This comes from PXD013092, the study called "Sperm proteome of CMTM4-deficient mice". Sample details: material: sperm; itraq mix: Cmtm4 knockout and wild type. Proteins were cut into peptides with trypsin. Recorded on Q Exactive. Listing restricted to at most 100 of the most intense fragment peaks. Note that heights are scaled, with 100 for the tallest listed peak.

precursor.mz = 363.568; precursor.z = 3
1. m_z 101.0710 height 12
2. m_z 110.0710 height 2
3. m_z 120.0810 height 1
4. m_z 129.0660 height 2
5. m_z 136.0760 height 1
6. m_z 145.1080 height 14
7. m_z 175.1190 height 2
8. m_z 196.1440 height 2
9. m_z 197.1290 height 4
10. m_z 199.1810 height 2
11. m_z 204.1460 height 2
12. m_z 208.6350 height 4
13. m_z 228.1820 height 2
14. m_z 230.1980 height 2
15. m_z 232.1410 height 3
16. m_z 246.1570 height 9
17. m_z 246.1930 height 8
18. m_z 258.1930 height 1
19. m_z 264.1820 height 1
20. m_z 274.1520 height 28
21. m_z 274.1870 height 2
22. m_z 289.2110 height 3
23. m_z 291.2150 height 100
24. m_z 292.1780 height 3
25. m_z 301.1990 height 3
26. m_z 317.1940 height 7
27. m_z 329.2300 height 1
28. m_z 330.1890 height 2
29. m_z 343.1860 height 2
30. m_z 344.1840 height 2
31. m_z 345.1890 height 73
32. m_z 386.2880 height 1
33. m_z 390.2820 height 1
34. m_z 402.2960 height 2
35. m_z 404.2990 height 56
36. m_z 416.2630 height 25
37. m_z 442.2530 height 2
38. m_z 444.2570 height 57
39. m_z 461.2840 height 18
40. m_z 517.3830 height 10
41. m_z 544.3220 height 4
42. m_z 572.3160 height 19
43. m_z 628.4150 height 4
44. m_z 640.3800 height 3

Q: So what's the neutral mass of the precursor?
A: The expression (m/z − 1.00728) × 3 evaluates to 1087.682 Da.

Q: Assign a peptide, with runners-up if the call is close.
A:
- [iTRAQ4plex]-EAVQLLK[iTRAQ4plex] - confident

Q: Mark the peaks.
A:
291.22  y1
345.19  b2
444.26  b3
404.30  y2
274.15  b1
416.26  a3
572.32  b4
145.11  whole tag
101.07  immonium Q
517.38  y3
246.16  a1
317.19  a2
628.42  y4-NH3
544.32  a4
274.19  y1-NH3
386.29  y2-H2O

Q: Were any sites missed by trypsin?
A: It has none.

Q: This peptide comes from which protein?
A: Large ribosomal subunit protein uL4 (Rpl4, Q9D8E6), residues 166 to 172.

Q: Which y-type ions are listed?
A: y1, y2 and y3.

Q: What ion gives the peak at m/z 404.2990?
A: m/z 404.2990 represents y2, namely the last 2 residues (LK), charge 1+.